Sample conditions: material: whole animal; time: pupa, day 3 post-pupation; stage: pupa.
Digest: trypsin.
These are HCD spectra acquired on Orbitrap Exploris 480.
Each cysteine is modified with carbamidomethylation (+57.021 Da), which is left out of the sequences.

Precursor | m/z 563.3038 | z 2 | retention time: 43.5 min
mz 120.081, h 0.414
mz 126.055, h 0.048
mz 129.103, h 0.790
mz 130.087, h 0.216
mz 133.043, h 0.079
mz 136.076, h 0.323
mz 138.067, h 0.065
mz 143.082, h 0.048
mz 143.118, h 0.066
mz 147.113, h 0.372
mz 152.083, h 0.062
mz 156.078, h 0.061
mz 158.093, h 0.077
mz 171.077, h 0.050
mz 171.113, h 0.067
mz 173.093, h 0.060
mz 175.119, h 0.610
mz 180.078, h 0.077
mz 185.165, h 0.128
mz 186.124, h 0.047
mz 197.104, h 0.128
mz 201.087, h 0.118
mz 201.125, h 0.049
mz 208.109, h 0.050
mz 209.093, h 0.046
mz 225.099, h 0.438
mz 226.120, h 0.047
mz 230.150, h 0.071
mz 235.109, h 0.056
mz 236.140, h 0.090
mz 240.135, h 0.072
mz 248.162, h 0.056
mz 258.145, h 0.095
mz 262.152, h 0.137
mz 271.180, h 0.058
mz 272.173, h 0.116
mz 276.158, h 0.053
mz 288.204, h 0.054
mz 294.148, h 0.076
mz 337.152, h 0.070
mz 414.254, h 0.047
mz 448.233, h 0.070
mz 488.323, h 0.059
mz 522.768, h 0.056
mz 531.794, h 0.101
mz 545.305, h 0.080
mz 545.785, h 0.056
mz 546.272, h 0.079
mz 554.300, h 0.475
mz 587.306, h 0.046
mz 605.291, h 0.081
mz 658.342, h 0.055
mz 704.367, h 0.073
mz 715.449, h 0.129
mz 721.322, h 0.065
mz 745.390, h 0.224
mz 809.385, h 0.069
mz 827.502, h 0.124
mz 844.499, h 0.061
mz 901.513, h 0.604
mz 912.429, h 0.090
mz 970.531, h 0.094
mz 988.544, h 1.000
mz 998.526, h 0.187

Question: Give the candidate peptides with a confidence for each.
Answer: HSGENLTVLR [almost certain]

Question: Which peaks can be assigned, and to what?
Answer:
- 158.093: y1-NH3
- 175.119: y1
- 197.104: a2
- 201.125: internal TV
- 225.099: b2
- 271.180: y2-NH3
- 288.204: y2
- 488.323: y4
- 554.300: prec-H2O^2
- 715.449: y6
- 844.499: y7
- 901.513: y8
- 970.531: y9-H2O
- 988.544: y9

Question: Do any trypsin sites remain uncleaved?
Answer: Missed sites: 0.

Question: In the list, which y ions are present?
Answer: y1, y2, y4, y6, y7, y8 and y9.